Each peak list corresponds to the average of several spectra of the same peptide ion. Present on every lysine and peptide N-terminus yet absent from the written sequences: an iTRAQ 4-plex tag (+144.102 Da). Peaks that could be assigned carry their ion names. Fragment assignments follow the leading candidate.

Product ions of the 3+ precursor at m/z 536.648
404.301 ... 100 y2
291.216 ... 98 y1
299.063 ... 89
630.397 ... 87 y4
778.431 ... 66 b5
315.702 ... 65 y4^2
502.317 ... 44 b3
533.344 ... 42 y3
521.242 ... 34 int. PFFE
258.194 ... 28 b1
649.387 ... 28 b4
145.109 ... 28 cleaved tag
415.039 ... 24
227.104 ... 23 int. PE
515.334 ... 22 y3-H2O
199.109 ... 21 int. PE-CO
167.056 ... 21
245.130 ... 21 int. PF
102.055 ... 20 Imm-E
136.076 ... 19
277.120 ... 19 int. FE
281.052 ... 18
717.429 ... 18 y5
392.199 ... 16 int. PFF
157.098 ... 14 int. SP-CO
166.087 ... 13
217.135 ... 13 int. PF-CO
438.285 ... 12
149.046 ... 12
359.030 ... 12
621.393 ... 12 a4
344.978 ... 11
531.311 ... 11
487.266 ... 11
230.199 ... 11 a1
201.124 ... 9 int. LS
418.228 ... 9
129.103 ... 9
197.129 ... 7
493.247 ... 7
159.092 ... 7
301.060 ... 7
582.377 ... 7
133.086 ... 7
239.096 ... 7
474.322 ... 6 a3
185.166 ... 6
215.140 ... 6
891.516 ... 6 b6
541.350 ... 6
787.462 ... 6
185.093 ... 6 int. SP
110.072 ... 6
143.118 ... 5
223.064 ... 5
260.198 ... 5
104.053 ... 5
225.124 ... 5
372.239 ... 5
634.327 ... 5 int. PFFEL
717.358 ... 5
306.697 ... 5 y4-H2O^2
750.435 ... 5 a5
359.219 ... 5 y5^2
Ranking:
  IPFFELSPELK - 0.99
PTMs: only the fixed ones | Molecular formula: C73[13C]6H122N14[15N]2O19 | Order not shown by the fragments: P2-F3

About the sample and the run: Sample source (organism): Plasmodium falciparum. Peptides were fragmented with HCD.